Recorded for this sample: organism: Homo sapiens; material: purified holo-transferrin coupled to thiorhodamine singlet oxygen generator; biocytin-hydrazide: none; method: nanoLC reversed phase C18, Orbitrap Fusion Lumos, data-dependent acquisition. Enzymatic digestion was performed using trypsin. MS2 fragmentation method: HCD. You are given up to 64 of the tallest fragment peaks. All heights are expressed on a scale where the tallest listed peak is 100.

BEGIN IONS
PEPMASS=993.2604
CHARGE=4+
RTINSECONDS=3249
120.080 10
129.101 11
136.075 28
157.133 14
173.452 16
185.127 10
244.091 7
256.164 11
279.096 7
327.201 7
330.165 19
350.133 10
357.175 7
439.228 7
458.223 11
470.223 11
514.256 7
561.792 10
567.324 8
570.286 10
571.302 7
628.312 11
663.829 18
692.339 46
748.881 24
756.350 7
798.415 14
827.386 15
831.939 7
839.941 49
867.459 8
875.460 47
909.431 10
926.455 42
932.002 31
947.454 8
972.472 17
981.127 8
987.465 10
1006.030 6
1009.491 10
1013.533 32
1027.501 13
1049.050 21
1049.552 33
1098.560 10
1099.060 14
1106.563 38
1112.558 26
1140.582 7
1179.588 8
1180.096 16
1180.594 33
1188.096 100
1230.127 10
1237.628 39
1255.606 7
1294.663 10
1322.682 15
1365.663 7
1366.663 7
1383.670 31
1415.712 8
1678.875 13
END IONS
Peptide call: AIAANEADAVTLDAGLVYDAYLAPNNLKP[Oxidation]VVAEFYGSK
Reliability: 30%
Matched peaks:
1112.558  y10
1678.875  y15
839.941  y15^2
875.460  y16^2
932.002  y17^2
1013.533  y18^2
1049.050  y19^2
1106.563  y20^2
1188.096  y21^2
1237.628  y22^2
1322.682  y24^2
1415.712  y26^2
185.127  b2
256.164  b3
327.201  b4
570.286  b6
756.350  b8
827.386  b9
926.455  b10
1027.501  b11
1140.582  b12
1255.606  b13
1383.670  b15
129.101  y1-18
1179.588  y21-17^2
909.431  b10-17
1009.491  b11-18
1365.663  b15-18
157.133  a2
244.091  internal-NE
279.096  internal-YD
330.165  internal-TLD
350.133  internal-YDA
357.175  internal-ADAV
439.228  internal-PNNL
567.324  internal-PNNLK
120.080  immonium F
136.075  immonium Y
1049.552  y19^2 isotope
1180.096  y21-17^2 isotope
1180.594  y21-17^2 2nd isotope
1366.663  b15-18 isotope